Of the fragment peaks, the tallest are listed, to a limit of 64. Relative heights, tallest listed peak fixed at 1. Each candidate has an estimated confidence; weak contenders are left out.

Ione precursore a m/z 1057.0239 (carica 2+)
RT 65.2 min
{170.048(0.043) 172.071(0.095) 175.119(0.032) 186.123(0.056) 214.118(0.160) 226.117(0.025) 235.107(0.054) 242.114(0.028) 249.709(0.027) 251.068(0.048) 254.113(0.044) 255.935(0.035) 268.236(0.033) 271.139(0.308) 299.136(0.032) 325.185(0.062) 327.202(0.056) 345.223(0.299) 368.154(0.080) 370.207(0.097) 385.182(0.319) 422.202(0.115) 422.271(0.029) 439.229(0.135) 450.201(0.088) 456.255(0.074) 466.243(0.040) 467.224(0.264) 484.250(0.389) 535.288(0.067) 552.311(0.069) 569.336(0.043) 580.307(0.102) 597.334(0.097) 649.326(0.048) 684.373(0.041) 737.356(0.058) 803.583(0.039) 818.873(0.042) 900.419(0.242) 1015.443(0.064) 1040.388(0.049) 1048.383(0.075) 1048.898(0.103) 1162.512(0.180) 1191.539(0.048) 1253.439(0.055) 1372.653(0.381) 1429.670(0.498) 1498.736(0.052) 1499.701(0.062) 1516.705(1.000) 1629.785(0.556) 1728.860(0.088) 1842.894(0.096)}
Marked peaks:
ion	m/z
b(2)	172.071
y(1)	175.119
int VN-CO	186.123
int VN	214.118
int SGP	242.114
b(3)-NH3	254.113
b(3)	271.139
int NVI	327.202
y(3)	345.223
b(4)-NH3	368.154
int GVNV	370.207
b(4)	385.182
a(5)	456.255
b(5)-H2O	466.243
b(5)-NH3	467.224
b(5)	484.250
a(6)	569.336
b(6)-NH3	580.307
b(6)	597.334
b(7)	684.373
y(6)	737.356
y(7)	900.419
y(8)	1015.443
y(9)	1162.512
y(11)	1372.653
y(12)	1429.670
y(13)	1516.705
y(14)	1629.785
y(15)	1728.860
y(16)	1842.894
Top candidate: NGVNVISGPIFDYNYN(deam)GLR (probable); alternatively NGVNVISGPIFDYN(deam)YNGLR (unlikely)
Formula: C95H141N25O30
Calculated monoisotopic mass: 2112.0276 Da
Matched intensity: 80%
From protein: Autotaxin (Enpp2, Q9R1E6)
Location: 728-746
Organism: Mus musculus
Measured neutral mass: 2112.033 Da
Residues the ladder does not order: N1-G2, P9-I10, N14-N16, G17-L18

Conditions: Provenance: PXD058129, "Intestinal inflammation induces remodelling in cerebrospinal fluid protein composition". The sample was prepared from Mus musculus. Sample conditions: material: cerebrospinal fluid; extract: ENRICH-iST bead enrichment. Protein cleavage by trypsin. Instrument of acquisition: Q Exactive.